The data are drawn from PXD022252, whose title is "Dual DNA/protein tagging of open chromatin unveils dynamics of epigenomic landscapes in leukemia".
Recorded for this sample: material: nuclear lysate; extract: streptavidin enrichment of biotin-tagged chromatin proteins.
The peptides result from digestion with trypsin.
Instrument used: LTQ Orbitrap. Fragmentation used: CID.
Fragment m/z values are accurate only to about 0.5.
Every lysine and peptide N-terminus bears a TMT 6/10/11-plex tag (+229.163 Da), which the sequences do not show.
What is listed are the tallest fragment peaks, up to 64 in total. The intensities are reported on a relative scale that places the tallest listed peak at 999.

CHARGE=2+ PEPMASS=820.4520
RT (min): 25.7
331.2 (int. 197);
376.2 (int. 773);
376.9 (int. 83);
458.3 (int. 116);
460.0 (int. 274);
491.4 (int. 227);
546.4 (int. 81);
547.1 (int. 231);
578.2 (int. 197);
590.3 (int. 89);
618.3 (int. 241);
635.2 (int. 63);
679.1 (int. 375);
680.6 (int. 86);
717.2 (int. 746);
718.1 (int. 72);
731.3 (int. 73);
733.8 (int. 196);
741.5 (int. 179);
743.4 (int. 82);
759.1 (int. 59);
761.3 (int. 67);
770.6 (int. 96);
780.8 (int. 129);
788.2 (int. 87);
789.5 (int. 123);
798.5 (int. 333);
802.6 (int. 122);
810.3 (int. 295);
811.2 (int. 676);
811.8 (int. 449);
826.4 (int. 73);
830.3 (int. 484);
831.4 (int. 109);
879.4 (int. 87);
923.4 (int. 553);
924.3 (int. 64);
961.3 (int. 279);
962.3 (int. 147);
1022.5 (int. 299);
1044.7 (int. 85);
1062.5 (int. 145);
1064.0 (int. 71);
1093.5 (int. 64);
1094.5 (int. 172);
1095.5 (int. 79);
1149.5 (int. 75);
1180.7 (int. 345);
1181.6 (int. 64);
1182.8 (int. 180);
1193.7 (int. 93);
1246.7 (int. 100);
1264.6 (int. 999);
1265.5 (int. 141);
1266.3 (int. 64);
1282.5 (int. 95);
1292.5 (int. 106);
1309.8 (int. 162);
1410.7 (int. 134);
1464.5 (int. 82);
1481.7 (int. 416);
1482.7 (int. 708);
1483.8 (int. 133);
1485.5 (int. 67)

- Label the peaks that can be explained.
  b1 at 331.2, y1 at 376.2, b2 at 460.0, y2 at 491.4, b3 at 547.1, y3 at 578.2, a4 at 590.3, b4 at 618.3, y4 at 679.1, b5 at 717.2, b5 iso1 at 718.1, y5 at 810.3, precursor-H2O^2 at 811.2, b6 at 830.3, b6 iso1 at 831.4, y6 at 923.4, y6 iso1 at 924.3, b7 at 961.3, b7 iso1 at 962.3, y7 at 1022.5, b8 at 1062.5, y8 at 1093.5, b9 at 1149.5, y9 at 1180.7, y9 iso1 at 1181.6, b10-H2O at 1246.7, b10 at 1264.6, b10 iso1 at 1265.5, y10-NH3 at 1292.5

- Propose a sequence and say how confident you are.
  1. TESAVLMTSDK (confidence 99%)